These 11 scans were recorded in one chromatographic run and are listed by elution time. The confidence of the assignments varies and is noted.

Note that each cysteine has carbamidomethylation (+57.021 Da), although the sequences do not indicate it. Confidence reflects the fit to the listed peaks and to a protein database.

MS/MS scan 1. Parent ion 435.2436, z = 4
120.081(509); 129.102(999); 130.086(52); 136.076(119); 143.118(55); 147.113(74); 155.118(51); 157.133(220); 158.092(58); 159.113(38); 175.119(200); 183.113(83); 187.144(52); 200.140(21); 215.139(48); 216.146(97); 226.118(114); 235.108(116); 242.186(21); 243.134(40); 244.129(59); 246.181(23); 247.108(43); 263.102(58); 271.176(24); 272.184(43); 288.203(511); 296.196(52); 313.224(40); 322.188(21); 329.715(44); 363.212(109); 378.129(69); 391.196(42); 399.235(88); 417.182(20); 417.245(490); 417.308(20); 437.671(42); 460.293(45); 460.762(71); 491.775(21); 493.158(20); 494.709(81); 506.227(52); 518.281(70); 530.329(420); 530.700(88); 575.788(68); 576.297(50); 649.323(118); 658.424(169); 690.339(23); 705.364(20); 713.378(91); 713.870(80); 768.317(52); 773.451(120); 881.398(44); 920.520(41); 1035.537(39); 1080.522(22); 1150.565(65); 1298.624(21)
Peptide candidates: no confident match

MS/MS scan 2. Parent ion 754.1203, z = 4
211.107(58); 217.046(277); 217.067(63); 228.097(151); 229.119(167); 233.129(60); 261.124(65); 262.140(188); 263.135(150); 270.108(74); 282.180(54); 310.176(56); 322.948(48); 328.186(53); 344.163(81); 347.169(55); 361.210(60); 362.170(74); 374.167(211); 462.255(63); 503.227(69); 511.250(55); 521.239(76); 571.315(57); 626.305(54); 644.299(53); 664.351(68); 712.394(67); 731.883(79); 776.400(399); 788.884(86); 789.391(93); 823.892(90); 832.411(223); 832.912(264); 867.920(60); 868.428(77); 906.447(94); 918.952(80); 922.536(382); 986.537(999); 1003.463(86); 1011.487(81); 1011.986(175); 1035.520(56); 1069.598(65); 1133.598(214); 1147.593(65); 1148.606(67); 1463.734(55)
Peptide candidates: unidentified

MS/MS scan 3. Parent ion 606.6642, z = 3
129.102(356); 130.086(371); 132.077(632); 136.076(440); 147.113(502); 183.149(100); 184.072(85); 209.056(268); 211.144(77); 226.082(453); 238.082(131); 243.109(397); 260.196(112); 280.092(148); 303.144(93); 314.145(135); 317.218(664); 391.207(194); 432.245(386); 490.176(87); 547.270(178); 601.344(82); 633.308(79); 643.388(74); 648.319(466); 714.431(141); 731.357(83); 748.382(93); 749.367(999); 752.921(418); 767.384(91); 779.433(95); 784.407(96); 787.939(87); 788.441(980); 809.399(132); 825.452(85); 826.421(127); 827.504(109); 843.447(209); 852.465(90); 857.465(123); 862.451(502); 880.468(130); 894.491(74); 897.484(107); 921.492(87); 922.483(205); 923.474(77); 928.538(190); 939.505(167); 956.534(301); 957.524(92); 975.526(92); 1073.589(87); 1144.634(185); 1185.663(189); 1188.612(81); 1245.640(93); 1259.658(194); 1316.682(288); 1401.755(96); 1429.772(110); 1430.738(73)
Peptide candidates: {"NQAYRPLLLTTDNGIK at M+1": "90%"}
Modified residues: none
Monoisotopic mass: 1815.9843 Da
Fragment assignments: {"y(1)-18": 129.102, "y(1)-17": 130.086, "imm. Y": 136.076, "y(1)": 147.113, "b(2)-17": 226.082, "b(2)": 243.109, "y(2)": 260.196, "b(3)": 314.145, "y(3)": 317.218, "AYR internal": 391.207, "b(5)": 633.308, "y(7)-17": 731.357, "y(7)": 748.382, "y(14)-17^2": 779.433, "y(14)^2": 787.939, "y(14)^2 iso1": 788.441, "b(7)-17": 826.421, "b(7)": 843.447, "a(8)": 928.538, "b(8)-17": 939.505, "b(8)": 956.534, "y(9)-17": 957.524}

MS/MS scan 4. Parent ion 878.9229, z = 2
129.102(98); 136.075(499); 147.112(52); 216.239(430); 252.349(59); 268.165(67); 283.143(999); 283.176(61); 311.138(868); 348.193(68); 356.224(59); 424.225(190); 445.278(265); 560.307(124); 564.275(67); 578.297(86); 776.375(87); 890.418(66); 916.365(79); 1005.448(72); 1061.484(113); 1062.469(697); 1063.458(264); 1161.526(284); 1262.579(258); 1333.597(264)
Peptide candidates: no reliable match

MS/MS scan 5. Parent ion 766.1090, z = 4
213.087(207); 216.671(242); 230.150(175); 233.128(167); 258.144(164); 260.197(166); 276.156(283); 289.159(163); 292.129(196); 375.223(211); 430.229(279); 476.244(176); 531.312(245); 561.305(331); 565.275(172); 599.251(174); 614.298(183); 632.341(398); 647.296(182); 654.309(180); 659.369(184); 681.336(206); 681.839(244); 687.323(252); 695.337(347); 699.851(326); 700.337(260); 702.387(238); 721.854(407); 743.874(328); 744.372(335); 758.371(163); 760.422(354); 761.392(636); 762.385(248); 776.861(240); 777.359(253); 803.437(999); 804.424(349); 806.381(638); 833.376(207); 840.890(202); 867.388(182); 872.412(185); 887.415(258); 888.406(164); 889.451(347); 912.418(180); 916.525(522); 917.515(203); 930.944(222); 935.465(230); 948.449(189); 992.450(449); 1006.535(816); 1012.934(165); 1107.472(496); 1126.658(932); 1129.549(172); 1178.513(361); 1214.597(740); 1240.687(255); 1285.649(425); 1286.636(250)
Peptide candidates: unknown
Part of the spectrum fits: IIAHSVQDAALADGEGCLSVDR, charge 3, m/z 766.37; its peaks: y(4) 476.244, y(7) 806.381, y(9) 992.450, b(10) 1006.535, y(10) 1107.472, y(11) 1178.513

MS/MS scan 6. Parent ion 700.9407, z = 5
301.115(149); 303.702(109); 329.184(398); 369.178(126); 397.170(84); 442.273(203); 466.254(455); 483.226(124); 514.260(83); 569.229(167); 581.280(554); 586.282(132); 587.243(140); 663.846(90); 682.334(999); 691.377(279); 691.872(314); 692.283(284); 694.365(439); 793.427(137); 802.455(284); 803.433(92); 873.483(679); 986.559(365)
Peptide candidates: unassigned

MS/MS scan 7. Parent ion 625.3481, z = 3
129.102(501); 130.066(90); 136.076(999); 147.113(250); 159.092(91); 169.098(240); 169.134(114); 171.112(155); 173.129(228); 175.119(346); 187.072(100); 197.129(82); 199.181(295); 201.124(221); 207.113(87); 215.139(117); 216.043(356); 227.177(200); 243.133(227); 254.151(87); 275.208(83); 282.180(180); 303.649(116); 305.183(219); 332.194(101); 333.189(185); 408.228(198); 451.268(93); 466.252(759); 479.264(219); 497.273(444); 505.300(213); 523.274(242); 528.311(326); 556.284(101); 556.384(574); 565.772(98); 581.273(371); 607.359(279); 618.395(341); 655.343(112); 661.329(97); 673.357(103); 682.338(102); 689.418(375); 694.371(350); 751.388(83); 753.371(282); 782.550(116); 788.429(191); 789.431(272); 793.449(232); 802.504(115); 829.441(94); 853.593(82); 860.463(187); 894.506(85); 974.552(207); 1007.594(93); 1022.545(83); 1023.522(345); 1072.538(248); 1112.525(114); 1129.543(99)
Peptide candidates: no confident match

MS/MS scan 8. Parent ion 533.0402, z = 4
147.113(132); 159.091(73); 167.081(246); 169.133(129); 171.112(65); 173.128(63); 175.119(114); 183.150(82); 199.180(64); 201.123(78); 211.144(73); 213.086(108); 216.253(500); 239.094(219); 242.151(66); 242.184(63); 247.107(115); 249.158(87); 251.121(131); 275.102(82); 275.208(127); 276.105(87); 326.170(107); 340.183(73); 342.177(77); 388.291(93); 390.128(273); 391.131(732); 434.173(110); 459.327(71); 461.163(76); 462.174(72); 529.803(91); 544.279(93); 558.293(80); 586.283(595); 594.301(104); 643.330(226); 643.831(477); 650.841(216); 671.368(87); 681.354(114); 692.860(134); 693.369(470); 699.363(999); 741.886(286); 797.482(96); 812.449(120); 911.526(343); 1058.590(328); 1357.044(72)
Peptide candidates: no reliable match

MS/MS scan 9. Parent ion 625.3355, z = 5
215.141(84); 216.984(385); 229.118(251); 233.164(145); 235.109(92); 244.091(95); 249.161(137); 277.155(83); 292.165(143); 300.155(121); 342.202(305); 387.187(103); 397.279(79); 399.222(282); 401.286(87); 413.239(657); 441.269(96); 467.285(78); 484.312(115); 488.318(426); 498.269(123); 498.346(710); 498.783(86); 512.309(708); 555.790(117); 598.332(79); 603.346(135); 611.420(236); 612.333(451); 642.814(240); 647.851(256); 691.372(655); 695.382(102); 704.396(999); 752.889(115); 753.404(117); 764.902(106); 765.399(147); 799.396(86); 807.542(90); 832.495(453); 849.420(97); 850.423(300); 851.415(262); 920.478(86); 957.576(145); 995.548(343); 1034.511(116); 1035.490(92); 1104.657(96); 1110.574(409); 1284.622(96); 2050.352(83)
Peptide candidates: unassigned

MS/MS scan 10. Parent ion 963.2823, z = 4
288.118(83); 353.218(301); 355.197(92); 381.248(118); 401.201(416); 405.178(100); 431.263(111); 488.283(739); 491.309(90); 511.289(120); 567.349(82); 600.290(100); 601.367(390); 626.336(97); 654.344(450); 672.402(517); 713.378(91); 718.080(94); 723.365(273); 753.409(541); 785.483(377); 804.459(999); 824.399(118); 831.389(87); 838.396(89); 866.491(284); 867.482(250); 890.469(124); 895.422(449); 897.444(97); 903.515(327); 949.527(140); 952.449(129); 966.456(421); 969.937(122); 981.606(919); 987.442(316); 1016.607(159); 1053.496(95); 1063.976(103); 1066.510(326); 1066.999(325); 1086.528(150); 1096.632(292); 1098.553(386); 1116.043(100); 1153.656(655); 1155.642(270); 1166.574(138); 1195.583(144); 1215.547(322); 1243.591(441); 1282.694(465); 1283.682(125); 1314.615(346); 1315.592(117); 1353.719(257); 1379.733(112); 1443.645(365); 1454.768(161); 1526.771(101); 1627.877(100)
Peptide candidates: no peptide assigned

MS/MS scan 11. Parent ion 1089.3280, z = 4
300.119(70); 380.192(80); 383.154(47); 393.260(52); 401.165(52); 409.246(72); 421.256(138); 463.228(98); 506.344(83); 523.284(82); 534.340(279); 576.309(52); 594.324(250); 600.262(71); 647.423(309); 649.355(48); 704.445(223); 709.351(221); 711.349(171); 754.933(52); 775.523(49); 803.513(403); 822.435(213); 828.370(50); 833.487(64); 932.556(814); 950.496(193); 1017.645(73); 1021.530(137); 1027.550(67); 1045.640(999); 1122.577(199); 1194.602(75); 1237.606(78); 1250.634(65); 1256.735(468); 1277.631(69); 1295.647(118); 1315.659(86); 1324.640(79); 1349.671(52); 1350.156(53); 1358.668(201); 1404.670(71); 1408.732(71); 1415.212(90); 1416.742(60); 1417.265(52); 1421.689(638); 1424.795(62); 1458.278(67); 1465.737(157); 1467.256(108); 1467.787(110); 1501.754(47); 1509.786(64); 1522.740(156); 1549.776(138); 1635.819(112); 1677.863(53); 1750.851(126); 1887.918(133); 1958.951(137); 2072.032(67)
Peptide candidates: no reliable match

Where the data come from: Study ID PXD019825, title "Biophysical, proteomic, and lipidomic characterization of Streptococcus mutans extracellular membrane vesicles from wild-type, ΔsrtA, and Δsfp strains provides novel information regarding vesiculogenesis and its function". The sample is from Streptococcus mutans serotype C. Streptococcus mutans wild type and deletion mutants of sortase A and the 4'-phosphopantetheinyl transferase Sfp were compared. These runs are the proteomes of cytoplasmic membrane preparations from each strain. The design tests how the gene deletions change the membrane proteome. Sample conditions: material: cytoplasmic membrane; medium: Terleckyj defined medium; genotype: srtA deletion. Digest: trypsin. MS/MS acquired on Q Exactive HF.